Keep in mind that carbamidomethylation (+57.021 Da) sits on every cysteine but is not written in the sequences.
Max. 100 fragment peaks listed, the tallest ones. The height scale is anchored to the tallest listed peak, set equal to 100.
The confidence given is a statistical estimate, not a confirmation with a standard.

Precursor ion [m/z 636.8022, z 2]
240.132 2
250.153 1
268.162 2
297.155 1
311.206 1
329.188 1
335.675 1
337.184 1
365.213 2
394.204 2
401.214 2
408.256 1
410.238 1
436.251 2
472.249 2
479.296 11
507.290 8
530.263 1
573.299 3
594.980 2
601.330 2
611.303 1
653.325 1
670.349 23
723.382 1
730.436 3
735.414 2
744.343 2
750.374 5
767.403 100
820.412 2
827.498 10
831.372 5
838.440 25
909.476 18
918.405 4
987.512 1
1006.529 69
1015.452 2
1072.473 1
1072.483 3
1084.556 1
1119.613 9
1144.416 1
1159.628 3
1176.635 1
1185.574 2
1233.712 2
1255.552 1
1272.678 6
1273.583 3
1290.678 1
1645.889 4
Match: SIGPSSWDNPGR [strong, 90%]
Modifications: none
Elemental formula: C54H81N17O19
Monoisotopic mass: 1271.5895 Da
Mass error: +0.3 ppm
Backbone bonds with an ion: 7 of 11
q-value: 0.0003
Protein match: Receptor accessory protein 6 (Reep6, D3YTR1)
Precursor neutral mass: 1271.590 Da
Marked peaks: 329.188 y3, 744.343 y6, 831.372 y7, 918.405 y8, 1015.452 y9, 1072.483 y10, 1185.574 y11, 240.132 b3-H2O, 337.184 b4-H2O

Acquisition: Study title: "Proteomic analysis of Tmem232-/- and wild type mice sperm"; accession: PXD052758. The sample was obtained from Mus musculus. Experimental condition: material: sperm from caudal epididymis; time: 8 weeks old; multiplexed genotypes: Tmem232 knockout and wild type. The proteins were cleaved with trypsin. MS/MS acquired on timsTOF Pro. Fragments with a clear isotope pattern were recalculated as singly charged ions.